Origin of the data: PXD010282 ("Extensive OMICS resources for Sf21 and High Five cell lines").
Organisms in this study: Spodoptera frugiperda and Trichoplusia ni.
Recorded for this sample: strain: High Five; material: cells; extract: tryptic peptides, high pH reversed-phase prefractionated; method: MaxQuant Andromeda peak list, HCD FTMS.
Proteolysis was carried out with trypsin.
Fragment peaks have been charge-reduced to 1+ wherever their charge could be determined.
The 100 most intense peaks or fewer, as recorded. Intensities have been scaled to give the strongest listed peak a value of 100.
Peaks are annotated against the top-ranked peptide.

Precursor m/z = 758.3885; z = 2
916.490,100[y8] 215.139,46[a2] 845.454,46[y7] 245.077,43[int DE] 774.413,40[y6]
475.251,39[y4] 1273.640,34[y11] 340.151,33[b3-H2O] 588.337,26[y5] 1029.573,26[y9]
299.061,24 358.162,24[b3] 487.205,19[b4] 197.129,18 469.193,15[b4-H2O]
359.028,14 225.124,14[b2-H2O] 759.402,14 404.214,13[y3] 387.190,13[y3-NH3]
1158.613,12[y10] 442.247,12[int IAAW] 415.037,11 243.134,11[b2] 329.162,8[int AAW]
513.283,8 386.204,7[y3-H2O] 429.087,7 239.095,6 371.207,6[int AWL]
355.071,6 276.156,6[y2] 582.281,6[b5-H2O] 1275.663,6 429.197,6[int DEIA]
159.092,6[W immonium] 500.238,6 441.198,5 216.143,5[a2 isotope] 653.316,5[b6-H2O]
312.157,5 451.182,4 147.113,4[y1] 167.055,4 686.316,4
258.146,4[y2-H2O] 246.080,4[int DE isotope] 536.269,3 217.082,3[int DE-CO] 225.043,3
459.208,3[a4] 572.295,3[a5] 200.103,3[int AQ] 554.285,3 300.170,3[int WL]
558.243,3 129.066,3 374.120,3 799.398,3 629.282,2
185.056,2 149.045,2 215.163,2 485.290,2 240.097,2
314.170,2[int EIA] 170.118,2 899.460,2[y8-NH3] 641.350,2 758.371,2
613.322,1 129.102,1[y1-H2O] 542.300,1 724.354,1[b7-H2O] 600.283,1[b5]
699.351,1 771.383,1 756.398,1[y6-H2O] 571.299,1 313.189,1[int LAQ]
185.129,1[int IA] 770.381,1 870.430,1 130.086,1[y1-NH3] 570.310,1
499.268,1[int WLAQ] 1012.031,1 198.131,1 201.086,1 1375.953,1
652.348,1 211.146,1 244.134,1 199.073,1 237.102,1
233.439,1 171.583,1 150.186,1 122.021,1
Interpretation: EIDEIAAWLAQEK
Match confidence: 99%
Intensity explained: 77%; Bond coverage: 11 of 12; Precursor neutral mass: 1514.762 Da; Residues the ladder does not order: E1-I2